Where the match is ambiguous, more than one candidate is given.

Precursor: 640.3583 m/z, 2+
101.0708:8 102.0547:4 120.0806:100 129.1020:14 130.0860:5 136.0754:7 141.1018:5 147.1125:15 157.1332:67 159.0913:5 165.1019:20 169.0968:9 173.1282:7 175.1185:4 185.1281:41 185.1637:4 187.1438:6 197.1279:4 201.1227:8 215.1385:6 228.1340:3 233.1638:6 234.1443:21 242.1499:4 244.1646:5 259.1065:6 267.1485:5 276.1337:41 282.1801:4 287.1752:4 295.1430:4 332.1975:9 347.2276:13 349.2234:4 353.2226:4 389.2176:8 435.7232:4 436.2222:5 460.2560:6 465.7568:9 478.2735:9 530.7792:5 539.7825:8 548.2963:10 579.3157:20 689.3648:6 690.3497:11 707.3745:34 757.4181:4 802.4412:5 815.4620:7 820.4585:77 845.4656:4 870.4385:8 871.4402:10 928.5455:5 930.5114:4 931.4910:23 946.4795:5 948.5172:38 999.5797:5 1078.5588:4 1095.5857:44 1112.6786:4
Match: ALFQLQTMLSK 0.99
Modifications: none; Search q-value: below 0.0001; Neutral mass: 1278.702 Da
Peaks accounted for: imm. Q at 101.0708, imm. F at 120.0806, y1-H2O at 129.1020, y1-NH3 at 130.0860, y1 at 147.1125, a2 at 157.1332, internal LS-CO at 173.1282, b2 at 185.1281, internal LS at 201.1227, y2 at 234.1443, internal QL at 242.1499, internal FQ at 276.1337, b3 at 332.1975, y3 at 347.2276, internal LFQ at 389.2176, b4 at 460.2560, y8-H2O++ at 465.7568, y4 at 478.2735, y9-NH3++ at 539.7825, y9++ at 548.2963, y5 at 579.3157, y6-H2O at 689.3648, y6-NH3 at 690.3497, y6 at 707.3745, b7 at 802.4412, y7 at 820.4585, y8-H2O at 930.5114, y8-NH3 at 931.4910, y8 at 948.5172, y9-NH3 at 1078.5588, y9 at 1095.5857

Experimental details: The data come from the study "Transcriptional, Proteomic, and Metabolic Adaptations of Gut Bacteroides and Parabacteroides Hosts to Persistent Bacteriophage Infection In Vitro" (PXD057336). Proteolysis was carried out with trypsin. Recorded with HCD fragmentation (instrument: Orbitrap Exploris 480).